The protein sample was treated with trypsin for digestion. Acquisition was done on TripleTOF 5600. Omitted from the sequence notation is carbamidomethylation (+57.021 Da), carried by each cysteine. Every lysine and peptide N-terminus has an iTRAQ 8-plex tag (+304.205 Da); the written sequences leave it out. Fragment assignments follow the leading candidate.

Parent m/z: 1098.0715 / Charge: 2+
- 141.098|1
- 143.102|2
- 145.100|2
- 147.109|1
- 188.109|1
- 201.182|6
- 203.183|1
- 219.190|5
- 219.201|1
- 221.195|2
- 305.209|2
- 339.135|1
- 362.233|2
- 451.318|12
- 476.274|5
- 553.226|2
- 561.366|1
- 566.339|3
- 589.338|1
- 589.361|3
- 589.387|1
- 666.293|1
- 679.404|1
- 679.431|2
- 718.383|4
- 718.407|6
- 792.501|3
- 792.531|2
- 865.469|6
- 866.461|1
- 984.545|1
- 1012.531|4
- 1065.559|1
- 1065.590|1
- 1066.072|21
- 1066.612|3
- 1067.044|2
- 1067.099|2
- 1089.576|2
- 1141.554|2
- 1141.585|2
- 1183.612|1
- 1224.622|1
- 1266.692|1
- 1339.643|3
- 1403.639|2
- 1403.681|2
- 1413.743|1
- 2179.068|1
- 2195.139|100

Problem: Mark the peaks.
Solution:
451.318: y1 +K
566.339: y2 +D
679.431: y3 +L
792.501: y4 +L
1183.612: y7 +EM[+15.9949]D
362.233: b1 +G
476.274: b2 +N
589.361: b3 +L
718.407: b4 +E
865.469: b5 +F
1012.531: b6 +F
1141.585: b7 +E
1403.639: b9 +M[+15.9949]D
1266.692: y8-64
1413.743: y9-64
1224.622: b8-64
1339.643: b9-64
561.366: a3
984.545: a6
1066.072: prec-64^2
1089.576: prec-17^2
2195.139: prec
553.226: internal EFFE
305.209: cleaved tag
866.461: b5 M+1

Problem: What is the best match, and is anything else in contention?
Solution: GNLEFFEM[+15.9949]DLLDK
Match probability: 0.99

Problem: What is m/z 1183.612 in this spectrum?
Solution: m/z 1183.612: y7, the last 7 residues (EMDLLDK), charge 1+.

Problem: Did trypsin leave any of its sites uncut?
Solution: There are none.

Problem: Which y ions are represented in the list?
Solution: y1, y2, y3, y4 and y7.